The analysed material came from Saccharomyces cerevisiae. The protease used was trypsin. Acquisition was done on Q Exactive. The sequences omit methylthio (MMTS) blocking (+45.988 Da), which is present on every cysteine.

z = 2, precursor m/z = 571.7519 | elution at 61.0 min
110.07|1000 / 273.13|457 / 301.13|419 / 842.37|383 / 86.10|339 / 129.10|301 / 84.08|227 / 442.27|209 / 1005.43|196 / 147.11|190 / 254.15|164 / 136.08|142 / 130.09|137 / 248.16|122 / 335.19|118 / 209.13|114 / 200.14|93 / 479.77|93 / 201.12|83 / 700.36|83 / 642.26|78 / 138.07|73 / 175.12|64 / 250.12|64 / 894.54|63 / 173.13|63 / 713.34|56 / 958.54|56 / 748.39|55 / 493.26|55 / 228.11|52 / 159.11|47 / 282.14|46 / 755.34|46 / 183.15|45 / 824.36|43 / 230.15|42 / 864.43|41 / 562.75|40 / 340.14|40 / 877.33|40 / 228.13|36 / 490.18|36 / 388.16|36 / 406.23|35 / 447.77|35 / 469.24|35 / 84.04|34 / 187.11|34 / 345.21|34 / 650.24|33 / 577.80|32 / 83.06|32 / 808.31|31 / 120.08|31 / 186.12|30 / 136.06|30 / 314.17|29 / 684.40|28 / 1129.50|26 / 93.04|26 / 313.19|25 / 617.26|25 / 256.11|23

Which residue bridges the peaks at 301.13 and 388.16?
A difference of 87.03 is observed; it matches serine (S), residue mass 87.03.

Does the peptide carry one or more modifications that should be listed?
No, none.

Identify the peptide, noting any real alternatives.
HYSLCSASTK (0.99)

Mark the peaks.
84.08 imm. K-NH3 | 86.10 imm. L/I | 110.07 imm. H | 129.10 y1-H2O | 130.09 y1-NH3 | 136.08 imm. Y | 147.11 y1 | 173.13 SL-CO internal | 201.12 SL internal | 230.15 y2-H2O | 248.16 y2 | 273.13 a2 | 301.13 b2 | 335.19 y3 | 388.16 b3 | 406.23 y4 | 493.26 y5 | 562.75 prec-H2O 2+ | 642.26 y6 | 650.24 b5 | 755.34 y7 | 808.31 b7 | 824.36 y8-H2O | 842.37 y8 | 877.33 b8-H2O | 1005.43 y9

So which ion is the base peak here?
What appears at m/z 110.07 is imm. H, namely the immonium ion of histidine.